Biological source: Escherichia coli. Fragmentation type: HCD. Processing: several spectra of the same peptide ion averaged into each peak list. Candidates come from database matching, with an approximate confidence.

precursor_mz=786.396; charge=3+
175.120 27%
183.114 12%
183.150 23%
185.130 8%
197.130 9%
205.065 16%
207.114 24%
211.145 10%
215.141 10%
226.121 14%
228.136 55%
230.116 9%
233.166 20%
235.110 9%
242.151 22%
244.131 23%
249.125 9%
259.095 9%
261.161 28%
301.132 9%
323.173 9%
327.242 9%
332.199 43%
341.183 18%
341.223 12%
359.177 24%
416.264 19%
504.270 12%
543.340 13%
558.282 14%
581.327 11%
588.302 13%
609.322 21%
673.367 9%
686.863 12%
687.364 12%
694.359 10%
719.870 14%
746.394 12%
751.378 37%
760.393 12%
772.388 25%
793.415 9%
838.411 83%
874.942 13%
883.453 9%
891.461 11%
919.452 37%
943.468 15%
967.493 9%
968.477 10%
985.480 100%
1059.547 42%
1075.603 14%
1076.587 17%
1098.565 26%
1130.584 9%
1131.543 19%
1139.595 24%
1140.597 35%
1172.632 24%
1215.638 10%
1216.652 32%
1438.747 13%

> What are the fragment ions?
y8 985.48; y7 838.41; b2 228.14; y6 751.38; b7 919.45; internal LF 261.16; y1 175.12; y9 1098.57; b6 772.39; b3 359.18; internal FS-CO 207.11; internal DK 244.13; internal IQ 242.15; b5 609.32; internal LF-CO 233.17; y3 416.26; b9 1131.54; internal PDK 341.18; y15++ 943.47; y12++ 719.87; y14++ 874.94; y12 1438.75; b12++ 760.39; b11++ isotope 687.36; b11++ 686.86; a5 581.33; a7 891.46; y5 694.36; internal HY 301.13; internal FS 235.11; y13++ 793.42

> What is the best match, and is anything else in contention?
LNMLHYFPDKLFSGYDIQR (very high)